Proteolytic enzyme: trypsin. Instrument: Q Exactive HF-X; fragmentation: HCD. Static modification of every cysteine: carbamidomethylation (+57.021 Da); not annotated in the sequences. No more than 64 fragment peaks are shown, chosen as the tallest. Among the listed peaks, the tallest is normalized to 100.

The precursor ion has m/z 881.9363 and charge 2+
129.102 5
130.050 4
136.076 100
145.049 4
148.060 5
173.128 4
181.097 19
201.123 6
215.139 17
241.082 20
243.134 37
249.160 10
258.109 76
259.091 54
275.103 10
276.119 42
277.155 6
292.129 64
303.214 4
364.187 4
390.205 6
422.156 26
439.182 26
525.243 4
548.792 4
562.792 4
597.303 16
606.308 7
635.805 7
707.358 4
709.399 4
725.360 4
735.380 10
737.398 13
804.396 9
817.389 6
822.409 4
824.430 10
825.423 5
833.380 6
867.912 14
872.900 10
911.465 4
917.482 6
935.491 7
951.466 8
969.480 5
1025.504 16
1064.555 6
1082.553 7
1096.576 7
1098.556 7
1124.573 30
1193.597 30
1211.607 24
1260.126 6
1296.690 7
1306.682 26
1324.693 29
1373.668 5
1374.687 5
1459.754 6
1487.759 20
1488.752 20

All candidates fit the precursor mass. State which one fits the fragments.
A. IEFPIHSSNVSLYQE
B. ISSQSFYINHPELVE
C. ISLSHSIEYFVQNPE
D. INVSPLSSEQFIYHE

IEFPIHSSNVSLYQE, candidate A.

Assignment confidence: 0.99
Peak annotations: immonium Y 136.076, y2-H2O 258.109, int(YQ) 292.129, y2-NH3 259.091, y2 276.119, b2 243.134, b11-H2O 1193.597, b10 1124.573, b12 1324.693, y3 439.182, b12-H2O 1306.682, y3-NH3 422.156, b11 1211.607, b13 13C 1488.752, b13 1487.759, a2 215.139, b11-H2O^2 597.303, b9 1025.504, b6 737.398, b7 824.430, b13-H2O^2 735.380, int(LY-CO) 249.160, a12 1296.690, a10 1096.576, b11^2 606.308, int(LY) 277.155, int(SL) 201.123, b3 390.205, a13 1459.754, y12 1373.668, y1 148.060, y1-H2O 130.050, a6 709.399, int(SLY) 364.187, b8 911.465, b10^2 562.792, int(SL-CO) 173.128